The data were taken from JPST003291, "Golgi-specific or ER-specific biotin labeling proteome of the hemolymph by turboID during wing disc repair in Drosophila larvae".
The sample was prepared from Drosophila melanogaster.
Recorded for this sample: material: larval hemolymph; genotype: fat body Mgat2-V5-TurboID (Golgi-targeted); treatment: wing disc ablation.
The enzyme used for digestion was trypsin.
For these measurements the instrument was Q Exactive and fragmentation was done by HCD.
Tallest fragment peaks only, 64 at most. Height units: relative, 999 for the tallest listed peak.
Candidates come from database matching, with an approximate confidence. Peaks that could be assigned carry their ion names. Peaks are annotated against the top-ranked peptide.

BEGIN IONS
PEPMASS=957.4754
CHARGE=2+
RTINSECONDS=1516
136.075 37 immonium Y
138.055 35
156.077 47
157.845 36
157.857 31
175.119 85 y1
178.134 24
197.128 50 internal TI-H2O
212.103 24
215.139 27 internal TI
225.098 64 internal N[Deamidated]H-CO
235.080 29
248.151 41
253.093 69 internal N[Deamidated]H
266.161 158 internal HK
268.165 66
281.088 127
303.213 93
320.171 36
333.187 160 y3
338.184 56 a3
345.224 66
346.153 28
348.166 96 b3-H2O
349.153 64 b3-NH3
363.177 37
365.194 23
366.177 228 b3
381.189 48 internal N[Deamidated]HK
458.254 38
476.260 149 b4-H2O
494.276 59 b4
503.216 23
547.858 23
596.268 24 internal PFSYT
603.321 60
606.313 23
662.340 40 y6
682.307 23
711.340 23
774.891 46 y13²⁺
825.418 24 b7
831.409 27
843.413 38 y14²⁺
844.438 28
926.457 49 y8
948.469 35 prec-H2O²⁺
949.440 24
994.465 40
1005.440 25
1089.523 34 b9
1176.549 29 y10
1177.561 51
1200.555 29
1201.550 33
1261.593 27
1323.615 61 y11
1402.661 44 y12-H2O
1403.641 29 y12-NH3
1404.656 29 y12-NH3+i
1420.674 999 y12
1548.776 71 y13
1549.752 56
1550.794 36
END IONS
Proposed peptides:
#1 LN[Deamidated]HKPFSYTYTIDSAR (0.95)
Chemical formula: C87H128N22O27
Error: +2.3 ppm
Intensity explained: 69%
Bonds covered: 11 of 15
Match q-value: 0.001
Protein: Larval serum protein 1 alpha chain (Lsp1alpha, P11995)
Observed mass: 1912.936 Da